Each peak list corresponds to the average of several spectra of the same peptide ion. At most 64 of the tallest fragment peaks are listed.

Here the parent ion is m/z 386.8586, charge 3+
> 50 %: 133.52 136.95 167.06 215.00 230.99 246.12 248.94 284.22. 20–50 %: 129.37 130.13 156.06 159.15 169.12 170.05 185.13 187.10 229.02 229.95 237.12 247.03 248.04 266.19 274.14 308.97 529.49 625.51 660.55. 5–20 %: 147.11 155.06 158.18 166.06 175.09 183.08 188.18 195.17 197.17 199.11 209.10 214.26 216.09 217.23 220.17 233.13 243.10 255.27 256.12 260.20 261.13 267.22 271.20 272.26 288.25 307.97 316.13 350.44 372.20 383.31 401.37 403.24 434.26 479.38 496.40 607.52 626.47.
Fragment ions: 147.11 (y1 +K); 284.22 (y2 +H); 383.31 (y3 +V); 496.40 (y4 +L); 248.94 (y4++); 625.51 (y5 +E); 274.14 (b2 +SW); 403.24 (b3 +E); 266.19 (y2-H2O); 434.26 (y7-H2O++); 256.12 (b2-H2O); 246.12 (a2); 159.15 (Imm-W); 626.47 (y5 isotope)
Best match: SWEMELVHK
ID confidence: almost certain, 99%
Modified residues: none; Formula: C52H79N13O15S; Calculated mass: 1157.5539 Da; Explained intensity: 28%; Bonds covered: 7 of 8; Order not shown by the fragments: S1-W2

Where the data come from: Sample from Zea mays. Fragmentation was carried out by HCD. Expect fragment mass errors of up to 0.5 m/z.